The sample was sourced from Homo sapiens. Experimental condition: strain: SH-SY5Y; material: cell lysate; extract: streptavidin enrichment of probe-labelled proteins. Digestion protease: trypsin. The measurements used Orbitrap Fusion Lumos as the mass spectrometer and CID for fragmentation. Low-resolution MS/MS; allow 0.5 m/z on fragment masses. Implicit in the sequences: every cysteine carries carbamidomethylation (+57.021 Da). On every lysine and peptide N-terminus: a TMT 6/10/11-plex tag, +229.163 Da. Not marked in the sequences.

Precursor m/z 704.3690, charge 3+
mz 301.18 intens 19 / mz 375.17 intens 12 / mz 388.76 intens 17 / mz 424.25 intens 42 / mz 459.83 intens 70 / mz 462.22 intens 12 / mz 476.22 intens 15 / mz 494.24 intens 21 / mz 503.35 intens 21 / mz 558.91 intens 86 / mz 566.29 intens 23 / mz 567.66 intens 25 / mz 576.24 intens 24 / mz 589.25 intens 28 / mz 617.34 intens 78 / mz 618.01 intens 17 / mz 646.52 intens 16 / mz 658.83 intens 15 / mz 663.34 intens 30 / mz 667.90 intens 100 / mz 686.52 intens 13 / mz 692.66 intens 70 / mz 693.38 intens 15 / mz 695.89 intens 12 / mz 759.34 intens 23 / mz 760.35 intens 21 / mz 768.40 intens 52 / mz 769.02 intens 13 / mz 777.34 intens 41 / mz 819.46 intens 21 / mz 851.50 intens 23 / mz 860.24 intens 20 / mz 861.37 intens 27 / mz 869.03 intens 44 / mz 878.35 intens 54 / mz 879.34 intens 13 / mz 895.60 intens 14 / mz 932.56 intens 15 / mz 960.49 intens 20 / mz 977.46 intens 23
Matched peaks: y3 = 375.17, y4 = 462.22, y5 = 576.24, y7 = 777.34, y8 = 878.35, y9 = 977.46, b1 = 301.18, b4 = 566.29, b7^2+ = 424.25, b9^2+ = 503.35, b10^2+ = 567.66, b11^2+ = 617.34, b12^2+ = 667.90, b14^2+ = 768.40, b16^2+ = 869.03, y8-NH3 = 861.37, b9-H2O^2+ = 494.24, b10-H2O^2+ = 558.91, b12-H2O^2+ = 658.83, b17-H2O^2+ = 895.60, a7 = 819.46, b5 or y6 = 663.34, y7-H2O or b14-H2O^2+ = 759.34, y8 iso1 = 879.34
Candidate sequences:
#1 APPAPLAASEVTNSNSAER, 0.99
PTMs: only the fixed ones
Precursor mass error: -0.3 ppm
Explained intensity: 68%
Bonds covered: 10 of 18
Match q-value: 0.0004
From protein: Inner nuclear membrane protein Man1 (LEMD3, Q9Y2U8)
Position in protein: 172-190
Species: Homo sapiens
Measured neutral mass: 2110.085 Da
Order taken from the database: P2-A4, P5-A7, A8-S9, N13-S14, A17-R19